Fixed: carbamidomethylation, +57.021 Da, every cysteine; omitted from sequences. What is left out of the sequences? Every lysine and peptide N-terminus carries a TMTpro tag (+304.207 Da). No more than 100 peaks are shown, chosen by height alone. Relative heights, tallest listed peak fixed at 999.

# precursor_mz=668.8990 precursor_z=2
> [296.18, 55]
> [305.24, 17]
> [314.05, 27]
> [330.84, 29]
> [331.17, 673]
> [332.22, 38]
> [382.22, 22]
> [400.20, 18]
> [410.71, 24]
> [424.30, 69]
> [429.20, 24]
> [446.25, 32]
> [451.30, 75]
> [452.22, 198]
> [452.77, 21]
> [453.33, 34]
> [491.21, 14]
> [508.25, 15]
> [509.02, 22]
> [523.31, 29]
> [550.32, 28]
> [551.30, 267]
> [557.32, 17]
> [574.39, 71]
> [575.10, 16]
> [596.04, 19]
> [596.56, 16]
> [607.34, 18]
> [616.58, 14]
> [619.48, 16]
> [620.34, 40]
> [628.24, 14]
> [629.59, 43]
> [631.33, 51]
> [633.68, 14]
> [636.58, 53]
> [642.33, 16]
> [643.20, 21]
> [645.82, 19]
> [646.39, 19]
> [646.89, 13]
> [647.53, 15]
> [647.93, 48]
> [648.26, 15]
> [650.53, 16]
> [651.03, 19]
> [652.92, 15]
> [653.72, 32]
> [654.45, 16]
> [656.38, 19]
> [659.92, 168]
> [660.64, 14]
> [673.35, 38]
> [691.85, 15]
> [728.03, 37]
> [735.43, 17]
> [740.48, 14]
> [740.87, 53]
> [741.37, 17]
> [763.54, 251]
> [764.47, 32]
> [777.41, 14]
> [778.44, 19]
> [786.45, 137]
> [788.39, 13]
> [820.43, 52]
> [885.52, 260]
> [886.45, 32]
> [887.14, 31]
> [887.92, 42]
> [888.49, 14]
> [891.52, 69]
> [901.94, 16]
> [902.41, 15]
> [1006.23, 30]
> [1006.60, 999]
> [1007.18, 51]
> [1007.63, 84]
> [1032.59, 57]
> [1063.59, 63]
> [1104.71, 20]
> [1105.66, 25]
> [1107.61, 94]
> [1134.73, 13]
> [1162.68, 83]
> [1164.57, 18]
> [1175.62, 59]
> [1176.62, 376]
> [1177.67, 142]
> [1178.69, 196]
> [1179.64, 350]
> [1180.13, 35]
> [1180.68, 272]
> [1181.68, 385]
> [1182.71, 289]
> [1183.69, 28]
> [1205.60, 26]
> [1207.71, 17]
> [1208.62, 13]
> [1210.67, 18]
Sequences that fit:
1. FVLVGADGVR - confident
Mods: only the fixed ones
Formula: C55[13C]7H102N14[15N]2O16
Theoretical neutral mass: 1335.7835 Da
Error: -0.1 ppm
Backbone bonds with an ion: 9 of 9
Protein's organism: Streptomyces formicae
Order not fixed by the main ion series: none
Assignments: 331.17 y(3), 424.30 a(1), 429.20 y(4)-NH3, 446.25 y(4), 452.22 b(1), 523.31 a(2), 551.30 b(2), 574.39 y(6), 636.58 a(3), 659.92 prec-H2O++, 673.35 y(7), 763.54 b(4), 764.47 b(4) 13C, 786.45 y(8), 820.43 b(5), 885.52 y(9), 886.45 y(9) 13C, 891.52 b(6), 1006.60 b(7), 1063.59 b(8), 1162.68 b(9)

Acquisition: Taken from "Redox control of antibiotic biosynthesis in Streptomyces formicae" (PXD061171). This sample is of Streptomyces formicae origin. Conditions of this sample: material: whole-cell biomass; medium: SFM agar; time: 5 days growth. Protein cleavage by trypsin. For these measurements the instrument was Orbitrap Eclipse and fragmentation was done by CID. Low-resolution MS/MS; allow 0.5 m/z on fragment masses.